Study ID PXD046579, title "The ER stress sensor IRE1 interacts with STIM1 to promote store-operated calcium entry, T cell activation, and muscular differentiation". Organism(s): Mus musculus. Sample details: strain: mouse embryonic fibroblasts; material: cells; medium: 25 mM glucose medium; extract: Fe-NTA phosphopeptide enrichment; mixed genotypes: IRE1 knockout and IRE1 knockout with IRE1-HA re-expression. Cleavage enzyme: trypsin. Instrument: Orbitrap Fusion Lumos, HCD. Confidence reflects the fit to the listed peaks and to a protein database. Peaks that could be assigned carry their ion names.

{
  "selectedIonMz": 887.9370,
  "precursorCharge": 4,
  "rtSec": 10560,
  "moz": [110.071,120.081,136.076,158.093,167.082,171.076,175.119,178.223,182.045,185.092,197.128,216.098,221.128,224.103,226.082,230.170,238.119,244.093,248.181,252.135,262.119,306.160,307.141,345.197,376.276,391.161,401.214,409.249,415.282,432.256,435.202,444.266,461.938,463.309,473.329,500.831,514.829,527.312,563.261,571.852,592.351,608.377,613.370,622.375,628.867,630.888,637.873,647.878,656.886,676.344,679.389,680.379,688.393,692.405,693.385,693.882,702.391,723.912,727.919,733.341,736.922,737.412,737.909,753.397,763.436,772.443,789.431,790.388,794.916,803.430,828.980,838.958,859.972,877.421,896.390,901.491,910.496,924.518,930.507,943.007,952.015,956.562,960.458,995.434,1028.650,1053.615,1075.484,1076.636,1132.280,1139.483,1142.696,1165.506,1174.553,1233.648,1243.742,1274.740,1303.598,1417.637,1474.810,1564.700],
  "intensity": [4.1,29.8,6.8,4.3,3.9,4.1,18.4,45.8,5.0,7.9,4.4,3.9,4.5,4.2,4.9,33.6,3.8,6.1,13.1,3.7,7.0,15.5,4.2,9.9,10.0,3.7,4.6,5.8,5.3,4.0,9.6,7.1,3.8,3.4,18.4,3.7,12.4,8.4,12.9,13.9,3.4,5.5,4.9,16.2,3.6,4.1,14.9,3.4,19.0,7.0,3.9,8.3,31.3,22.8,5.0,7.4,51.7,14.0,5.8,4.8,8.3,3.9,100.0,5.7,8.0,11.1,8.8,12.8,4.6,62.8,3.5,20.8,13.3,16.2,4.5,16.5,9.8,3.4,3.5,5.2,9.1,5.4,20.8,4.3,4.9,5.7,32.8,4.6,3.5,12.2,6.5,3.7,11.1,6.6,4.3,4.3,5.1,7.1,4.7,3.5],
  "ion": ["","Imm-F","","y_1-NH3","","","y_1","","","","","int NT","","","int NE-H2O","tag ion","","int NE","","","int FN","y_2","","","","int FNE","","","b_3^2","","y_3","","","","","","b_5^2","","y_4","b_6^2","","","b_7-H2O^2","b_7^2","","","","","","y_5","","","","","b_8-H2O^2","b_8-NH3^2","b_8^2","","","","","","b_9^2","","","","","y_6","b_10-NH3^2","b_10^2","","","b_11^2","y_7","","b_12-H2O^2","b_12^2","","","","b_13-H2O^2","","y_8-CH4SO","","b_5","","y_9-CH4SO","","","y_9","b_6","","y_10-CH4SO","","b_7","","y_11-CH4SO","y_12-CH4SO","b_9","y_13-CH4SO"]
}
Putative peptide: (tmt)-LK(tmt)EAQNTC(cam)AMLTTFNEVDM(ox)SNIQEMR, probability 99%
Intensity explained: 58%
Bonds covered: 17 of 25
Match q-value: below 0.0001
Protein: Dihydrolipoyllysine-residue succinyltransferase component of 2-oxoglutarate dehydrogenase complex, mitochondrial (Dlst, Q9D2G2)
Location: 239-264
Observed mass: 3547.719 Da
Residues whose order the peaks leave open: L1-E3, A4-Q5, T13-V17, D18-M19